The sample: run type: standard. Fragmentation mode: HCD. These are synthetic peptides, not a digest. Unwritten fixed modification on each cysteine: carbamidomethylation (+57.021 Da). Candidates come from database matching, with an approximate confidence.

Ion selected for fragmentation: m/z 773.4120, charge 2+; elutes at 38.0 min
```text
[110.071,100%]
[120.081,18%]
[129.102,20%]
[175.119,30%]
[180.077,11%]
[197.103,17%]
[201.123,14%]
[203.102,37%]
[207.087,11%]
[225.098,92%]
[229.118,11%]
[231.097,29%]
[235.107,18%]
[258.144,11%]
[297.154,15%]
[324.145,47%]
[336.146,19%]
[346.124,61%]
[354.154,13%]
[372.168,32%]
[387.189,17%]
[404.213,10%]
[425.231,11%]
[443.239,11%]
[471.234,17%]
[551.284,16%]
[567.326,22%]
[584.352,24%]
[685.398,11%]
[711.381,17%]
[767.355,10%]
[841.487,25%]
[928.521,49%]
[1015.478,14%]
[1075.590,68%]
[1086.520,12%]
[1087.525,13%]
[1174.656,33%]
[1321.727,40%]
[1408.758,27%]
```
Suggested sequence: HSFVFSGVTPAQLR, 99%
Elemental formula: C71H108N20O19 | Mass error: -0.3 ppm | Stretches of unproven order: G7-V8, P10-L13
Interpreted peaks: 110.071 imm. H | 225.098 b2+ | 1075.590 y10+ | 928.521 y9+ | 1321.727 y12+ | 1174.656 y11+ | 372.168 b3+ | 175.119 y1+ | 1408.758 y13+ | 841.487 y8+ | 584.352 y5+ | 567.326 y5-NH3+ | 235.107 int SF | 120.081 imm. F | 471.234 b4+ | 197.103 a2+ | 297.154 int PAQ | 201.123 int VT | 354.154 b3-H2O+ | 258.144 int GVT | 443.239 a4+ | 207.087 b2-H2O+ | 685.398 y6+